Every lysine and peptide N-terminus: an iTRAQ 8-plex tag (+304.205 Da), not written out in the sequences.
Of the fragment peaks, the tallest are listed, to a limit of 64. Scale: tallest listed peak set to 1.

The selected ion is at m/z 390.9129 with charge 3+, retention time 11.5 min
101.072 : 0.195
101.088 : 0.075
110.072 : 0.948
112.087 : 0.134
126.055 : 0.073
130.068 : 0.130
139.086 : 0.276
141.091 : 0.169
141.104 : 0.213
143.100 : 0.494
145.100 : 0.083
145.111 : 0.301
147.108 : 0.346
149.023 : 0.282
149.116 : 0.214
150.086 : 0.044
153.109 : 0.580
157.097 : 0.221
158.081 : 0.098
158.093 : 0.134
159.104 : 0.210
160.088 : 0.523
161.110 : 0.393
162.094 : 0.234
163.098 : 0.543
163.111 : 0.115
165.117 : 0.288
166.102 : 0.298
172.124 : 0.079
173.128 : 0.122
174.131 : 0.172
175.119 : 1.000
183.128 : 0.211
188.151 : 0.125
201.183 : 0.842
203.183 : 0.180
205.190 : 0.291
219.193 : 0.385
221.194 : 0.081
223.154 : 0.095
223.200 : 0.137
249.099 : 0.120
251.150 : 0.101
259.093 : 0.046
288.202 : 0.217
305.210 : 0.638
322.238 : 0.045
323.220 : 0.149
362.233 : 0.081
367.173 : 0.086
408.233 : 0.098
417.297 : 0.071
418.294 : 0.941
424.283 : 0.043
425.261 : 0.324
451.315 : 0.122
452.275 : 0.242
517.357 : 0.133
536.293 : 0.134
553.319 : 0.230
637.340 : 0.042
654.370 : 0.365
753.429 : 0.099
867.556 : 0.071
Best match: IVTQHIR
How sure: 99%
Explained intensity: 36% | Bond coverage: 6 of 6 | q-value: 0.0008 | Measured neutral mass: 1169.717 Da | Order taken from the database: none
Peak labels:
101.072 : 0.195 [Q immonium]
101.088 : 0.075 [none]
110.072 : 0.948 [H immonium]
112.087 : 0.134 [R-NH3 immonium]
126.055 : 0.073 [none]
130.068 : 0.130 [none]
139.086 : 0.276 [none]
141.091 : 0.169 [none]
141.104 : 0.213 [none]
143.100 : 0.494 [none]
145.100 : 0.083 [none]
145.111 : 0.301 [none]
147.108 : 0.346 [none]
149.023 : 0.282 [none]
149.116 : 0.214 [none]
150.086 : 0.044 [none]
153.109 : 0.580 [none]
157.097 : 0.221 [none]
158.081 : 0.098 [none]
158.093 : 0.134 [y1-NH3]
159.104 : 0.210 [none]
160.088 : 0.523 [none]
161.110 : 0.393 [none]
162.094 : 0.234 [none]
163.098 : 0.543 [none]
163.111 : 0.115 [none]
165.117 : 0.288 [none]
166.102 : 0.298 [none]
172.124 : 0.079 [none]
173.128 : 0.122 [none]
174.131 : 0.172 [none]
175.119 : 1.000 [y1]
183.128 : 0.211 [none]
188.151 : 0.125 [none]
201.183 : 0.842 [none]
203.183 : 0.180 [none]
205.190 : 0.291 [none]
219.193 : 0.385 [none]
221.194 : 0.081 [none]
223.154 : 0.095 [none]
223.200 : 0.137 [none]
249.099 : 0.120 [none]
251.150 : 0.101 [none]
259.093 : 0.046 [none]
288.202 : 0.217 [y2]
305.210 : 0.638 [intact tag]
322.238 : 0.045 [none]
323.220 : 0.149 [none]
362.233 : 0.081 [none]
367.173 : 0.086 [internal-TQH]
408.233 : 0.098 [y3-NH3]
417.297 : 0.071 [none]
418.294 : 0.941 [b1]
424.283 : 0.043 [none]
425.261 : 0.324 [y3]
451.315 : 0.122 [none]
452.275 : 0.242 [none]
517.357 : 0.133 [b2]
536.293 : 0.134 [y4-NH3]
553.319 : 0.230 [y4]
637.340 : 0.042 [y5-NH3]
654.370 : 0.365 [y5]
753.429 : 0.099 [y6]
867.556 : 0.071 [none]

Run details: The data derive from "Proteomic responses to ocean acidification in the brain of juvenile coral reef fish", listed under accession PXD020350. The sample was prepared from Acanthochromis polyacanthus. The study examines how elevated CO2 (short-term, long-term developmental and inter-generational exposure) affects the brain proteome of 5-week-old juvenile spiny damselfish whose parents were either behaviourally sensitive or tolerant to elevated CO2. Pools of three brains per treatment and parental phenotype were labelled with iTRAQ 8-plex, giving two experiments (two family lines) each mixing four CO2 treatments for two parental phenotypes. Peptides were generated by digestion with trypsin. The data come from Q Exactive HF.